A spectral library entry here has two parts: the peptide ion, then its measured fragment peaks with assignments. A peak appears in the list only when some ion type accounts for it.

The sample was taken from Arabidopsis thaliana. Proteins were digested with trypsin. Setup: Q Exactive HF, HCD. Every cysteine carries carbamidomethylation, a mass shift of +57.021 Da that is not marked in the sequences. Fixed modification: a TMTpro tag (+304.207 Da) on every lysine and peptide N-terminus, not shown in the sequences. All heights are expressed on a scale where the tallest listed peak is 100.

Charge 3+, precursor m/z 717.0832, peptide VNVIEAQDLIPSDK
- {101.071, 7%} <immonium Q>
- {102.055, 11%} <immonium E>
- {200.103, 13%} <internal-AQ>
- {243.134, 9%} <internal-IE>
- {244.093, 21%} <internal-QD>
- {305.214, 18%} <cleaved tag>
- {315.129, 22%} <internal-AQD>
- {375.719, 13%} <y4²⁺>
- {404.282, 19%} <b1>
- {444.172, 7%} <internal-EAQD>
- {451.319, 45%} <y1>
- {518.325, 32%} <b2>
- {566.345, 16%} <y2>
- {589.398, 12%} <a3>
- {617.393, 100%} <b3>
- {653.378, 31%} <y3>
- {730.477, 58%} <b4>
- {750.429, 91%} <y4>
- {859.519, 48%} <b5>
- {930.556, 16%} <b6>
- {1173.641, 15%} <b8>
Posterior probability: 0.99

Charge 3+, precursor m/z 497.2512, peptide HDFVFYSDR
- {110.072, 36%} <immonium H>
- {120.081, 100%} <immonium F>
- {136.076, 46%} <immonium Y>
- {158.093, 10%} <y1-NH3>
- {175.119, 34%} <y1>
- {221.641, 42%} <b1²⁺>
- {279.154, 57%} <b2²⁺>
- {305.214, 30%} <cleaved tag>
- {352.688, 10%} <b3²⁺>
- {377.178, 9%} <y3>
- {442.274, 14%} <b1>
- {540.242, 17%} <y4>
- {557.300, 30%} <b2>
- {687.310, 32%} <y5>
- {786.378, 10%} <y6>
Posterior probability: 0.99

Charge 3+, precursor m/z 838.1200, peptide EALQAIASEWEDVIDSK
- {101.071, 13%} <immonium Q>
- {102.055, 14%} <immonium E>
- {159.091, 75%} <immonium W>
- {305.214, 17%} <cleaved tag>
- {316.129, 13%} <internal-EW>
- {431.155, 21%} <internal-WED>
- {434.256, 15%} <b1>
- {451.319, 59%} <y1>
- {505.292, 28%} <b2>
- {538.351, 55%} <y2>
- {618.377, 33%} <b3>
- {653.377, 63%} <y3>
- {746.435, 44%} <b4>
- {766.460, 51%} <y4>
- {817.472, 100%} <b5>
- {930.555, 46%} <b6>
- {980.559, 13%} <y6>
- {983.583, 11%} <b7-H2O>
- {1001.594, 26%} <b7>
- {1217.667, 12%} <b9>
Posterior probability: 0.99

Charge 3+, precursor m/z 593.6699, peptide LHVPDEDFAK
- {102.055, 14%} <immonium E>
- {110.072, 61%} <immonium H>
- {120.081, 37%} <immonium F>
- {185.092, 15%} <internal-PD-CO>
- {213.087, 35%} <internal-PD>
- {278.182, 25%} <b2²⁺>
- {305.214, 38%} <cleaved tag>
- {342.130, 16%} <internal-PDE>
- {390.303, 20%} <a1>
- {418.298, 100%} <b1>
- {451.320, 96%} <y1>
- {457.156, 34%} <internal-PDED>
- {522.358, 46%} <y2>
- {527.363, 28%} <a2>
- {555.358, 96%} <b2>
- {626.431, 17%} <a3>
- {654.426, 24%} <b3>
- {669.423, 19%} <y3>
Posterior probability: 0.99